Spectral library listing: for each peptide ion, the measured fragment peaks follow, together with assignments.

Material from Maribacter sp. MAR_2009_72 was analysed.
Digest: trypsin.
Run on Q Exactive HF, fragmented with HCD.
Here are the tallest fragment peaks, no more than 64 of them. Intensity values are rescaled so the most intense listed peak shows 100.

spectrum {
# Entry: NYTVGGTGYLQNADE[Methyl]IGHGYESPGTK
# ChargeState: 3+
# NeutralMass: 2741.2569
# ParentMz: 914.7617
233.0908: 17, 250.1187: 94 <a2>, 261.0860: 18 <b2-NH3>, 278.1141: 81 <b2>, 288.2010: 16
304.0808: 9, 304.1178: 8, 317.1220: 6, 346.1752: 6, 361.1508: 100 <b3-H2O>
379.1609: 36 <b3>, 402.2354: 53 <y4>, 418.1699: 11, 460.2172: 25 <b4-H2O>, 489.2668: 31 <y5>
517.2407: 7 <b5-H2O>, 531.2525: 9, 677.3195: 6, 790.3796: 7, 794.8571: 10 <y15^2>
838.3883: 32 <y8>, 850.3763: 12 <y16-NH3^2>, 859.3893: 15, 862.3902: 7, 898.4273: 8
906.9468: 9, 916.4216: 15, 975.4482: 17 <y9>, 976.4398: 8, 996.9677: 7 <y18^2>
997.4601: 11, 1025.4663: 14 <y19^2>, 1025.9749: 27 <y19^2+i>, 1032.4735: 67 <y10>, 1041.4641: 10
1076.0116: 7 <y20^2>, 1076.4977: 12, 1104.4921: 11 <y21^2>, 1105.0135: 20, 1124.0123: 10 <y22-H2O^2>
1124.5216: 26 <y22-NH3^2>, 1125.0049: 15, 1133.0350: 30 <y22^2>, 1133.5248: 67, 1145.5461: 16 <y11>
1146.5701: 9, 1182.5493: 11 <y23^2>, 1183.0536: 30 <y23^2+i>, 1187.4841: 6, 1215.5718: 7
1225.0829: 9, 1233.0743: 7 <y24^2>, 1233.5833: 19 <y24^2+i>, 1234.0673: 15, 1288.6233: 20 <y12>
1403.6300: 19 <y13>, 1417.5875: 9, 1474.6505: 15 <y14>, 1588.7135: 18 <y15>, 1590.7257: 11
1699.7396: 13 <y16-NH3>, 1700.7115: 11, 1716.7528: 7 <y16>, 1829.8381: 6 <y17>
}
Assignment confidence: fairly confident